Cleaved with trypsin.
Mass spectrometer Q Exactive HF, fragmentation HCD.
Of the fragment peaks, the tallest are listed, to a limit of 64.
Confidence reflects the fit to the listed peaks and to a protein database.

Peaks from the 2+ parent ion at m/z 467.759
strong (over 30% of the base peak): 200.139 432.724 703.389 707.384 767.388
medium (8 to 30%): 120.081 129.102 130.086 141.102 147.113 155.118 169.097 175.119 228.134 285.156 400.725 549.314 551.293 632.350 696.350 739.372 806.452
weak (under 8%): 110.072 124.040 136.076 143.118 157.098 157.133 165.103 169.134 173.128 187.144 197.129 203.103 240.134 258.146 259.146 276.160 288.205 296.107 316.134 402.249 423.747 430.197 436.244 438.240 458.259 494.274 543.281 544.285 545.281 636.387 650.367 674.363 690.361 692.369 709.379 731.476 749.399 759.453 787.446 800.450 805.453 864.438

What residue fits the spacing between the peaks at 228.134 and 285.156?
Peak-to-peak difference 57.022; matches glycine (G), residue mass 57.021.

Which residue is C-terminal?
R (arginine).

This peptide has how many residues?
The peptide has 9 residues.

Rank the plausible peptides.
(cam)-AVGVGFATR (85%); alternatively anything else (15%)

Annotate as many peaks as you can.
immonium F at 120.081 | y1 at 175.119 | a2 at 200.139 | b2 at 228.134 | b3 at 285.156 | y4 at 494.274 | y5 at 551.293 | y6-18 at 632.350 | y6 at 650.367 | y7-17 at 690.361 | y7 at 707.384 | y8 at 806.452

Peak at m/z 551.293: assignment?
The peak at m/z 551.293 belongs to y5, i.e. the last 5 residues (GFATR), charge 1+.

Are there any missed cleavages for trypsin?
Missed sites: 0.

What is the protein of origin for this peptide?
Cellular retinoic acid-binding protein 1 (SMAX5B_015900, A0A2U9CYQ8), residues 23 to 31; it is shared, with other genes numbering 1.

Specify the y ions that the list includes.
y1, y4, y5, y6, y7 and y8.